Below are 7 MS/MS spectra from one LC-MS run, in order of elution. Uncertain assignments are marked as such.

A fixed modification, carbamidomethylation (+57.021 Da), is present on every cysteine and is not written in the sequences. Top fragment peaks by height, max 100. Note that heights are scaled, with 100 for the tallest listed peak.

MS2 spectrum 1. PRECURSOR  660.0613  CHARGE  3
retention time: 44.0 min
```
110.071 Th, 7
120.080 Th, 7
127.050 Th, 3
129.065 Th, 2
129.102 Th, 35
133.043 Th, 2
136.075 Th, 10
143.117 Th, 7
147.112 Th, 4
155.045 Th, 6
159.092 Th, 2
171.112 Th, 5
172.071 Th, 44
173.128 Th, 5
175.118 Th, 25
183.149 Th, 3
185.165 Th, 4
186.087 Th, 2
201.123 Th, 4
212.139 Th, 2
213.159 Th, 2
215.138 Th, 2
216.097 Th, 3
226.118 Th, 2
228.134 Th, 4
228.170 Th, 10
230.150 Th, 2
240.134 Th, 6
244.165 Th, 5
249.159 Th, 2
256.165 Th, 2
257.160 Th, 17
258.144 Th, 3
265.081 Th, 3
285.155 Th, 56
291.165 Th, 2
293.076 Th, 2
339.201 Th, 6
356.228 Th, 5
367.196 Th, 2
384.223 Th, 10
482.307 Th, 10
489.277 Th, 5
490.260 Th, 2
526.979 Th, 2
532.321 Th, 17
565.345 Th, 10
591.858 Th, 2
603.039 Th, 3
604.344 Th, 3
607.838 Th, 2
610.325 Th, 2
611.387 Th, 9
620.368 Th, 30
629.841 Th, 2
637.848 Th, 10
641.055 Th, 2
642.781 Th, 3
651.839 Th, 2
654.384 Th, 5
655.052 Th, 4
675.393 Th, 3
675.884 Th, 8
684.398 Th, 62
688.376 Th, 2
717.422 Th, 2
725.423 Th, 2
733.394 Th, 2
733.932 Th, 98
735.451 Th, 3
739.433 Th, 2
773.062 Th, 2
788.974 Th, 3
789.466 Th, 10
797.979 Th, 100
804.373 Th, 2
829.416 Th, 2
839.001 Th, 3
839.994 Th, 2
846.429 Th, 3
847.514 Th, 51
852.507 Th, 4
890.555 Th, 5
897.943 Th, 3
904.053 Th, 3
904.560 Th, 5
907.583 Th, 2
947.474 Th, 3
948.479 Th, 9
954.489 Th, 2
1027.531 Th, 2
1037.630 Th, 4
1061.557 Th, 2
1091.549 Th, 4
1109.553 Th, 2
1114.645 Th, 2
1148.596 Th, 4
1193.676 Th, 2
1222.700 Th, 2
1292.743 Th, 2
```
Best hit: GNIVKVQGQFGVIRPPLR (firm)
Error: -0.8 ppm
Ion assignments: 175.118 y(1), 482.307 y(4), 907.583 y(8), 591.858 y(10) 2+, 620.368 y(11) 2+, 684.398 y(12) 2+, 733.932 y(13) 2+, 797.979 y(14) 2+, 847.514 y(15) 2+, 565.345 y(15) 3+, 904.053 y(16) 2+, 603.039 y(16) 3+, 641.055 y(17) 3+, 172.071 b(2), 285.155 b(3), 384.223 b(4), 611.387 b(6), 890.555 y(8)-NH3, 1037.630 y(9)-NH3, 1222.700 y(11)-NH3, 675.884 y(12)-NH3 2+, 725.423 y(13)-NH3 2+, 789.466 y(14)-NH3 2+, 839.001 y(15)-NH3 2+, 155.045 b(2)-NH3, 367.196 b(4)-NH3, 257.160 a(3), 356.228 a(4), 654.384 precursor-NH3 3+, 185.165 internal IV-CO, 186.087 internal QG, 213.159 internal IV, 228.134 internal NI, 228.170 internal VK, 120.080 imm F, 904.560 y(16) 2+ 13C

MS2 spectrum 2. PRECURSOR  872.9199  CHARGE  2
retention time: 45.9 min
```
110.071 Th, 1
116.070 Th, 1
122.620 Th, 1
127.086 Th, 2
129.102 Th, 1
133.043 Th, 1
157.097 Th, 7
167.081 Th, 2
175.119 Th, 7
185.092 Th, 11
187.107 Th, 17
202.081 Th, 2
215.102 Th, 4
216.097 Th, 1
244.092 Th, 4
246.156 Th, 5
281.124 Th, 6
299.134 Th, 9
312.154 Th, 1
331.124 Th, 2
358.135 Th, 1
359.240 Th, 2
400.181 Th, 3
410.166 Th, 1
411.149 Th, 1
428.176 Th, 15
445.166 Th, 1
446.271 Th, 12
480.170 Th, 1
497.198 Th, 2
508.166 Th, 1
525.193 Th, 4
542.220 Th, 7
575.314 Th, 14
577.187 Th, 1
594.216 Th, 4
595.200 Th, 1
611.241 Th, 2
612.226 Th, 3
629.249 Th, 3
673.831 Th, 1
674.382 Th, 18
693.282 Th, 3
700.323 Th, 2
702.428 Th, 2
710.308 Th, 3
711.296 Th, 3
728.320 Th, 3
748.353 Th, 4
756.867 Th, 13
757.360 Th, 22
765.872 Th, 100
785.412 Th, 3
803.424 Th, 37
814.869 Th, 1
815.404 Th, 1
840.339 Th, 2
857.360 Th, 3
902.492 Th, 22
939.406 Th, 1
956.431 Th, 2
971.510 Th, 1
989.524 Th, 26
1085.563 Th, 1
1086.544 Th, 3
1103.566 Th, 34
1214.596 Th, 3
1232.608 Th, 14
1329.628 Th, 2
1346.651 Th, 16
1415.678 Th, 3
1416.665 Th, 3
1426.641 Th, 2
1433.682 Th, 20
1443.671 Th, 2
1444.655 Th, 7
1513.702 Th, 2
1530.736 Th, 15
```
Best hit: DVPSNENSVEVESLAR (firm)
Error: -1.3 ppm
Ion assignments: 175.119 y(1), 246.156 y(2), 359.240 y(3), 446.271 y(4), 575.314 y(5), 674.382 y(6), 803.424 y(7), 902.492 y(8), 989.524 y(9), 1103.566 y(10), 1232.608 y(11), 1346.651 y(12), 673.831 y(12) 2+, 1433.682 y(13), 1530.736 y(14), 765.872 y(14) 2+, 815.404 y(15) 2+, 215.102 b(2), 312.154 b(3), 785.412 y(7)-H2O, 971.510 y(9)-H2O, 1085.563 y(10)-H2O, 1086.544 y(10)-NH3, 1214.596 y(11)-H2O, 1329.628 y(12)-NH3, 1415.678 y(13)-H2O, 1416.665 y(13)-NH3, 1513.702 y(14)-NH3, 756.867 y(14)-H2O 2+, 757.360 y(14)-NH3 2+, 187.107 a(2), 157.097 internal PS-CO, 167.081 internal PS-H2O, 185.092 internal PS, 202.081 internal SN, 216.097 internal NE-CO, 244.092 internal NE, 281.124 internal PSN-H2O, 299.134 internal PSN, 331.124 internal SNE, 358.135 internal NEN, 428.176 internal PSNE, 445.166 internal SNEN, 542.220 internal PSNEN, 629.249 internal PSNENS

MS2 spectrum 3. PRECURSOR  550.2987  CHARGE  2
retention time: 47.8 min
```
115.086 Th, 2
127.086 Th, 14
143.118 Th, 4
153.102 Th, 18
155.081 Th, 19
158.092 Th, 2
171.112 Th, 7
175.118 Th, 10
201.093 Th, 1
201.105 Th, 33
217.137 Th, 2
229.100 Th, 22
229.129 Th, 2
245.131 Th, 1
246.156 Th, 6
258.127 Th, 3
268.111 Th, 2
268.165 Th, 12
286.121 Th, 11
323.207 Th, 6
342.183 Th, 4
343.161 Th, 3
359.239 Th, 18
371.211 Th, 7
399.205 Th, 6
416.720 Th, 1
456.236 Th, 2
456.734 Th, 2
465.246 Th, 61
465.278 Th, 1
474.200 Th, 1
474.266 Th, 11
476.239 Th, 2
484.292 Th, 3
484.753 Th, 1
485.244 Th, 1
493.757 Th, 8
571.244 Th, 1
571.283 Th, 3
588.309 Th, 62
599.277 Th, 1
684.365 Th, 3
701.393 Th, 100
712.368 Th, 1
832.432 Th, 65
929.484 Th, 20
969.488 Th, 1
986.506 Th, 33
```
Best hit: LGPMLNDLAR (firm)
Error: -2.5 ppm
Ion assignments: 175.118 y(1), 246.156 y(2), 359.239 y(3), 474.266 y(4), 588.309 y(5), 701.393 y(6), 832.432 y(7), 416.720 y(7) 2+, 929.484 y(8), 465.246 y(8) 2+, 986.506 y(9), 493.757 y(9) 2+, 171.112 b(2), 268.165 b(3), 399.205 b(4), 158.092 y(1)-NH3, 229.129 y(2)-NH3, 571.283 y(5)-NH3, 684.365 y(6)-NH3, 456.236 y(8)-H2O 2+, 456.734 y(8)-NH3 2+, 969.488 y(9)-NH3, 484.753 y(9)-H2O 2+, 485.244 y(9)-NH3 2+, 153.102 b(2)-H2O, 143.118 a(2), 371.211 a(4), 127.086 internal GP-CO, 155.081 internal GP, 201.105 internal PM-CO, 217.137 internal ML-CO, 229.100 internal PM, 245.131 internal ML, 286.121 internal GPM, 342.183 internal PML, 343.161 internal LND, 474.200 internal MLND

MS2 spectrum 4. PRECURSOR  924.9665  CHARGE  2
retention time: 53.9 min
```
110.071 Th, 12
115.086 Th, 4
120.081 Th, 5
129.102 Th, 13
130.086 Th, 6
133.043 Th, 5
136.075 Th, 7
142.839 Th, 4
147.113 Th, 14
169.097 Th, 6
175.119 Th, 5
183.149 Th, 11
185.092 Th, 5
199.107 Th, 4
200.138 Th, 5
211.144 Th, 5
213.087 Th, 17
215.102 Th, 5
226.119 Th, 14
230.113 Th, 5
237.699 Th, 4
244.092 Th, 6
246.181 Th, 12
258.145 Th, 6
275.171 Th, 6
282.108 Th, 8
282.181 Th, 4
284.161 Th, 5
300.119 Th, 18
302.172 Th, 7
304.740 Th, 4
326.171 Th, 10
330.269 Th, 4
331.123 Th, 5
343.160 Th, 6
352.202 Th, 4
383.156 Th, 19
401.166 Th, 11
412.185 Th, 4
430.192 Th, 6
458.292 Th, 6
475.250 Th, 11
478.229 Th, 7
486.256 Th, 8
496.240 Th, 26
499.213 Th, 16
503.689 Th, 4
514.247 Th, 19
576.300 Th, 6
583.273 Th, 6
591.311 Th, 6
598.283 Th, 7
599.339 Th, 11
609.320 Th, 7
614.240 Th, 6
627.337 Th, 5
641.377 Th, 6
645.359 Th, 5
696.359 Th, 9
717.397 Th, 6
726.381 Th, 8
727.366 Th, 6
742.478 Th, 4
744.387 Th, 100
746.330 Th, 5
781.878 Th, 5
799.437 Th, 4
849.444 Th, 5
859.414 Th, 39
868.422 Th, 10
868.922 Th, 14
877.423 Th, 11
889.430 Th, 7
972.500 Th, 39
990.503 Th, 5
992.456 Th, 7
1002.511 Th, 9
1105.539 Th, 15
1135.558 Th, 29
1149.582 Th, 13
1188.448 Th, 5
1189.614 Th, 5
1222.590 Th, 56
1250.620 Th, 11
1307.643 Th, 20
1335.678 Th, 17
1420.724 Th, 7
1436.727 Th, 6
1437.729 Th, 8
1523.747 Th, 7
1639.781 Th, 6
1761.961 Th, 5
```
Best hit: LPDSTLSYLDPATNDVK (firm)
Error: +1.7 ppm
Ion assignments: 147.113 y(1), 246.181 y(2), 475.250 y(4), 576.300 y(5), 744.387 y(7), 859.414 y(8), 972.500 y(9), 1135.558 y(10), 1222.590 y(11), 1335.678 y(12), 1436.727 y(13), 1523.747 y(14), 868.422 y(16) 2+, 211.144 b(2), 326.171 b(3), 514.247 b(5), 627.337 b(6), 877.423 b(8), 990.503 b(9), 1105.539 b(10), 129.102 y(1)-H2O, 130.086 y(1)-NH3, 726.381 y(7)-H2O, 727.366 y(7)-NH3, 496.240 b(5)-H2O, 609.320 b(6)-H2O, 696.359 b(7)-H2O, 183.149 a(2), 486.256 a(5), 599.339 a(6), 169.097 internal PA, 185.092 internal PD-CO, 213.087 internal PD, 215.102 internal DV, 282.108 internal PDS-H2O, 284.161 internal STL-H2O, 300.119 internal PDS, 302.172 internal STL, 331.123 internal TND, 401.166 internal PDST, 430.192 internal TNDV, 499.213 internal PATND, 598.283 internal PATNDV, 136.075 imm Y, 868.922 y(16) 2+ 13C, 1437.729 y(13) 13C

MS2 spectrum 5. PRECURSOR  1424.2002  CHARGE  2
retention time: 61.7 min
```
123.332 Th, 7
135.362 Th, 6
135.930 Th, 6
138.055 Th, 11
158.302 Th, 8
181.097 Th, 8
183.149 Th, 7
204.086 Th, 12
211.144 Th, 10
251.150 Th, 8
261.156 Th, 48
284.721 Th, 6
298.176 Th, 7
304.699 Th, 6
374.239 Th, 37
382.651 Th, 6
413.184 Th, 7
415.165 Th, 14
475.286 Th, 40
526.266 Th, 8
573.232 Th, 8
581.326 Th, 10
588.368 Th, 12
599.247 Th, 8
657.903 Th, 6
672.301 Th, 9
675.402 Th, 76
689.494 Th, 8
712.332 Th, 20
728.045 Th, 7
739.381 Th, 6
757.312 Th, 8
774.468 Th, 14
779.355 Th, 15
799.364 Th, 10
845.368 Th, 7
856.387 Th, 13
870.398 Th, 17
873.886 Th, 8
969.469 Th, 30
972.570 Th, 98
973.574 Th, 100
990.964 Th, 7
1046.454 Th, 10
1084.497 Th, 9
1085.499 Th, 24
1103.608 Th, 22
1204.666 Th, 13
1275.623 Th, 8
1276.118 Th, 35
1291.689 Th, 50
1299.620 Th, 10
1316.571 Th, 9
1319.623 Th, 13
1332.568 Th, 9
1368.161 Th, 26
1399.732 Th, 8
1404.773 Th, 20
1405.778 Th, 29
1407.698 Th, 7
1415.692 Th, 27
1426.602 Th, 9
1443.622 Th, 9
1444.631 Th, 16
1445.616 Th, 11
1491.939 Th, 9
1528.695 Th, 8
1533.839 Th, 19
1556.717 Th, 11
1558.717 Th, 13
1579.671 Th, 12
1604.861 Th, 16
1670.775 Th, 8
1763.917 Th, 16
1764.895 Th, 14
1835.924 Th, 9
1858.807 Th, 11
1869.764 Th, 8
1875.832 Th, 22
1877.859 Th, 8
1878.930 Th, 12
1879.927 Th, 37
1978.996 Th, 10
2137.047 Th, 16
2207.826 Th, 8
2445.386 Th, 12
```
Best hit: LPSPMGESAVDCAQLSTMPTVSLTIGGK (tentative); else IPSPMGESAVDCAQLSTMPTVSLTIGGK (tentative)
These differ only by I and L, which have the same mass.
Ion assignments, taking the likeliest candidate: 261.156 y(3), 374.239 y(4), 475.286 y(5), 588.368 y(6), 675.402 y(7), 774.468 y(8), 972.570 y(10), 1103.608 y(11), 1204.666 y(12), 1291.689 y(13), 1404.773 y(14), 1763.917 y(17), 1878.930 y(18), 1275.623 y(25) 2+, 211.144 b(2), 298.176 b(3), 526.266 b(5), 712.332 b(7), 799.364 b(8), 870.398 b(9), 969.469 b(10), 1084.497 b(11), 1443.622 b(14), 1556.717 b(15), 1875.832 b(18), 1426.602 b(14)-NH3, 1858.807 b(18)-NH3, 183.149 a(2), 1415.692 precursor-NH3 2+, 413.184 internal PSPM, 415.165 internal PMGE, 573.232 internal PMGESA, 599.247 internal PSPMGE, 973.574 y(10) 13C, 1405.778 y(14) 13C, 1444.631 b(14) 13C

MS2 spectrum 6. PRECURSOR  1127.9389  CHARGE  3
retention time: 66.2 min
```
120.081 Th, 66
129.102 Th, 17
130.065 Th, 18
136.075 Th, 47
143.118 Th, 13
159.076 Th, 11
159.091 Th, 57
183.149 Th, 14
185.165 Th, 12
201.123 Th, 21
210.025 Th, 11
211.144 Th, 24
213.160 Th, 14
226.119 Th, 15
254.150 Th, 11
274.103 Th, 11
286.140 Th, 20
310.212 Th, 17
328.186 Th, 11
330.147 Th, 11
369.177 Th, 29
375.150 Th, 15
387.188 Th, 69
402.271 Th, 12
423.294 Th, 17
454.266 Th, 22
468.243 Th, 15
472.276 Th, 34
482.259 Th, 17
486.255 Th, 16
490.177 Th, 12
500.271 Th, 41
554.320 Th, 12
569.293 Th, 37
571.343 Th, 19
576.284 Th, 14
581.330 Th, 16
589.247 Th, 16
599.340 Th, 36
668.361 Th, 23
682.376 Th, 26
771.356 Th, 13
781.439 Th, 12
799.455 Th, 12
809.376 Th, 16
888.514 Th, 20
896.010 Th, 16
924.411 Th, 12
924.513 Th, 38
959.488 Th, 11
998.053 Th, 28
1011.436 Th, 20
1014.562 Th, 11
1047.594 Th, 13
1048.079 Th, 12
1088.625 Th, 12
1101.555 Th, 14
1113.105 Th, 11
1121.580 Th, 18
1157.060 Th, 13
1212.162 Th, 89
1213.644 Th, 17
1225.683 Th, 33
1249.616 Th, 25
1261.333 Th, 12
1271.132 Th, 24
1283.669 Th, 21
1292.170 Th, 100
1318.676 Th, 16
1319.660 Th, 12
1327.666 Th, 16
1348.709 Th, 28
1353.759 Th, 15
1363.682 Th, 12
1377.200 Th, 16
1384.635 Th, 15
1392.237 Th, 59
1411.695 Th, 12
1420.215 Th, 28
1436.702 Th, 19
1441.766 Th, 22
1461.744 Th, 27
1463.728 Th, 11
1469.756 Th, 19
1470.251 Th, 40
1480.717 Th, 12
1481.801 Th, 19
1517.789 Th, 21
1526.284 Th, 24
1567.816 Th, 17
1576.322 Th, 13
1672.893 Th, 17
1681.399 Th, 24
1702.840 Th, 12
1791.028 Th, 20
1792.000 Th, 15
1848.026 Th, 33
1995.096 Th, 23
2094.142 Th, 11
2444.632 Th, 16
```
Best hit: TGIDLVSICPTMVFGPVLQQHTVNASTLALAK (firm)
Error: +3.3 ppm
Ion assignments: 402.271 y(4), 888.514 y(9), 1088.625 y(11), 1225.683 y(12), 1353.759 y(13), 1481.801 y(14), 1791.028 y(17), 896.010 y(17) 2+, 1848.026 y(18), 924.513 y(18) 2+, 1995.096 y(19), 998.053 y(19) 2+, 2094.142 y(20), 1047.594 y(20) 2+, 1113.105 y(21) 2+, 1212.162 y(23) 2+, 1292.170 y(24) 2+, 1348.709 y(25) 2+, 1392.237 y(26) 2+, 1441.766 y(27) 2+, 159.076 b(2), 387.188 b(4), 500.271 b(5), 599.340 b(6), 799.455 b(8), 959.488 b(9), 1526.284 b(29) 2+, 129.102 y(1)-H2O, 201.123 y(2)-NH3, 1283.669 y(24)-NH3 2+, 254.150 b(3)-H2O, 369.177 b(4)-H2O, 482.259 b(5)-H2O, 581.330 b(6)-H2O, 668.361 b(7)-H2O, 781.439 b(8)-H2O, 1517.789 b(29)-NH3 2+, 472.276 a(5), 571.343 a(6), 185.165 internal LV-CO, 213.160 internal LV, 286.140 internal GID, 310.212 internal PVL, 328.186 internal DLV, 330.147 internal PTM, 490.177 internal CPTM, 576.284 internal PTMVF, 120.081 imm F

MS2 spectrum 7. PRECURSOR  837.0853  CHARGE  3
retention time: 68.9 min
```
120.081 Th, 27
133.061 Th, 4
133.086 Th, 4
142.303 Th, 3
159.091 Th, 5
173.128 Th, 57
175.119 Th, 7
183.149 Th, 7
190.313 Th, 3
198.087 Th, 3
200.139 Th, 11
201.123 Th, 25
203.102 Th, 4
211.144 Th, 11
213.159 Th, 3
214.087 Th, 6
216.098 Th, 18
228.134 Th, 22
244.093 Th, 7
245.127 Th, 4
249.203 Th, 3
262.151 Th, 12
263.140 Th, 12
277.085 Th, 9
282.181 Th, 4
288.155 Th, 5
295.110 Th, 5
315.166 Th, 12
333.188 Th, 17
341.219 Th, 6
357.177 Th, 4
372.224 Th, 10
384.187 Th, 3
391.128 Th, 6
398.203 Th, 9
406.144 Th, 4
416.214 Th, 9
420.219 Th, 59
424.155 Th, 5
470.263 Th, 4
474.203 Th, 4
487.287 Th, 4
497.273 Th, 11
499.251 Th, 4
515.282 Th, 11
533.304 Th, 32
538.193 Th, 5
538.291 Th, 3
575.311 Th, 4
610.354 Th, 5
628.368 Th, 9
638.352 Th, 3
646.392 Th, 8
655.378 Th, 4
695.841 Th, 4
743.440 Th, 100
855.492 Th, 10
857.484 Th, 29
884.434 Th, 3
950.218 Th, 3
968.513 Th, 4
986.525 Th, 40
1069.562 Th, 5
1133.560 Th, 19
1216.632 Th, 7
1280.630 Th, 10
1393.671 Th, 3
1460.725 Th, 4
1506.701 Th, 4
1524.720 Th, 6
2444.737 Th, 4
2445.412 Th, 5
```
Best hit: SISQVLNLMDQFM(+15.99)ENPLLSASR (firm)
Error: -0.5 ppm
Ion assignments: 175.119 y(1), 262.151 y(2), 333.188 y(3), 420.219 y(4), 533.304 y(5), 646.392 y(6), 743.440 y(7), 372.224 y(7) 2+, 857.484 y(8), 1133.560 y(10), 1280.630 y(11), 201.123 b(2), 288.155 b(3), 416.214 b(4), 515.282 b(5), 628.368 b(6), 855.492 b(8), 986.525 b(9), 245.127 y(2)-NH3, 1069.562 y(10)-CH4SO, 1216.632 y(11)-CH4SO, 695.841 y(12)-H2O 2+, 398.203 b(4)-H2O, 497.273 b(5)-H2O, 610.354 b(6)-H2O, 1506.701 b(13)-NH3, 173.128 a(2), 487.287 a(5), 183.149 internal PL-CO, 198.087 internal SQ-H2O, 200.139 internal QV-CO, 211.144 internal PL, 213.159 internal VL, 216.098 internal SQ, 228.134 internal QV, 244.093 internal DQ, 277.085 internal M(+15.99)E, 295.110 internal FM(+15.99), 315.166 internal SQV, 341.219 internal QVL, 391.128 internal M(+15.99)EN, 406.144 internal FM(+15.99)E-H2O, 424.155 internal FM(+15.99)E, 474.203 internal NLMD, 538.193 internal DQFM(+15.99), 120.081 imm F

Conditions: Alkaline extraction (pH 12.5), acid precipitation (pH 4.5), resolubilization at pH 7.2, 3 kDa ultrafiltration; DTT/IAA, S-trap trypsin digestion; nanoLC C18 100-min gradient, Orbitrap Exploris 480 DDA. Experimental condition: organism: Brassica napus; material: rapeseed protein isolate; extract: alkaline extraction, acid precipitation, soluble at pH 7.2, ultrafiltration 3 kDa. The proteins underwent trypsin digestion. Instrument: Orbitrap Exploris 480 (fragmentation by HCD).